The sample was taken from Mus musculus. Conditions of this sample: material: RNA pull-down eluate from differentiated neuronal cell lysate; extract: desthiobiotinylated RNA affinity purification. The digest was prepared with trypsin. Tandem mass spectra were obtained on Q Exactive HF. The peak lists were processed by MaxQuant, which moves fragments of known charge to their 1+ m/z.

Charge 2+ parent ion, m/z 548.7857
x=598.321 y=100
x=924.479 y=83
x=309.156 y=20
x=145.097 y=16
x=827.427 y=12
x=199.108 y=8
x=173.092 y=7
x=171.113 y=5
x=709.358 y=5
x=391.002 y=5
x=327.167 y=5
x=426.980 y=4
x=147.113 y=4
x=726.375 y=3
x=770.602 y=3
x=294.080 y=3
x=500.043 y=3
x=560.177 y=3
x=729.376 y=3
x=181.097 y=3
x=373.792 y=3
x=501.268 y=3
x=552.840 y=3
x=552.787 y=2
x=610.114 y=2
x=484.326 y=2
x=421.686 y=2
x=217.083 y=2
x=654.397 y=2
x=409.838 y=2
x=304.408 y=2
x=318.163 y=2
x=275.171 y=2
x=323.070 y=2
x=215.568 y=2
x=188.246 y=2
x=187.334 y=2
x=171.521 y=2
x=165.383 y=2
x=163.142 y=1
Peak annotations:
y1 +K: 147.113
y2 +Q: 275.171
y4 +PE: 501.268
y5 +P: 598.321
y6 +Q: 726.375
y7 +T: 827.427
y8 +P: 924.479
b2 +TA: 173.092
y6-NH3: 709.358
a2: 145.097
int(PT-CO): 171.113
int(PT-H2O): 181.097
int(PT): 199.108
int(PTQ-H2O): 309.156
int(PTQ): 327.167
What it could be: {"TAPTQPPEQK": "99%"}
Formula: C47H77N13O17
Monoisotopic mass: 1095.5560 Da
Bond coverage: 7 of 9
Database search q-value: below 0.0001
Precursor neutral mass: 1095.557 Da